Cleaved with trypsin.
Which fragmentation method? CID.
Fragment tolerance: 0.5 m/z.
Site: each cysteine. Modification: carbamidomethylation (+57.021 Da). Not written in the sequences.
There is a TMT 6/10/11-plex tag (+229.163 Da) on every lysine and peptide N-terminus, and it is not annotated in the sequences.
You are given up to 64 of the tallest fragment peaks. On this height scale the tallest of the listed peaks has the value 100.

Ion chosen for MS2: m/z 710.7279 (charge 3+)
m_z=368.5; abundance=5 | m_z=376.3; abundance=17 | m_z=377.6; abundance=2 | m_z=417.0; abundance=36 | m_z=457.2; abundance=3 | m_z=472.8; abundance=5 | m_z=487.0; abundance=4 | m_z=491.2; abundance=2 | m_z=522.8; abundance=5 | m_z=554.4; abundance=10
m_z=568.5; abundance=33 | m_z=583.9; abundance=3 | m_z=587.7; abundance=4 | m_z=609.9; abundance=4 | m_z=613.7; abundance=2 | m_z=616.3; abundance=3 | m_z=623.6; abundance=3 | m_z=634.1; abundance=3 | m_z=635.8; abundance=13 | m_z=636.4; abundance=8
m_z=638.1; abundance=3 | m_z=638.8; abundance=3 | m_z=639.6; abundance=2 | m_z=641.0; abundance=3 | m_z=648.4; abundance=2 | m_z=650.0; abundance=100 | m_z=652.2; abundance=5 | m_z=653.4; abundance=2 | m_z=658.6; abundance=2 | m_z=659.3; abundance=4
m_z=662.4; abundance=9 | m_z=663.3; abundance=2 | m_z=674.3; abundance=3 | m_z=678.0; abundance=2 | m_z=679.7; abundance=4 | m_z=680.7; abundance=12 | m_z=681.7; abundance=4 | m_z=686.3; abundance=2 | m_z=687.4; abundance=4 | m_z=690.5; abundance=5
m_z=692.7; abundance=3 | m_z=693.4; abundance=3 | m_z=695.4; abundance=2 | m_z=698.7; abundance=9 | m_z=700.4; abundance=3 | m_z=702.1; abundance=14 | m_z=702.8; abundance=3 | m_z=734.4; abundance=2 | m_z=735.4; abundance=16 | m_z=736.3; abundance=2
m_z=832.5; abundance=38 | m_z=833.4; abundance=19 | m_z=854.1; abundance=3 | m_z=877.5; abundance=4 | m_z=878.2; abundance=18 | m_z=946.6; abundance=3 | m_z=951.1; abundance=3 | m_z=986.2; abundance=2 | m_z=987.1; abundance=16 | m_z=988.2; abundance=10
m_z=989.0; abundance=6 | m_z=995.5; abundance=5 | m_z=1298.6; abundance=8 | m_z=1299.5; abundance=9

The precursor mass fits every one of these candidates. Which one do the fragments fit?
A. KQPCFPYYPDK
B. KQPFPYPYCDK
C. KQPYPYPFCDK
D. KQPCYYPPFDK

Final answer: D, KQPCYYPPFDK.

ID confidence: 99%
Annotation: y1 376.3 | y5++ 417.0 | b5++ 568.5 | b6++ 650.0 | a2 687.4 | b7++ 698.7 | y4 735.4 | y4 M+1 736.3 | y5 832.5 | y5 M+1 833.4 | b10++ 878.2 | y6 995.5 | b6 1298.6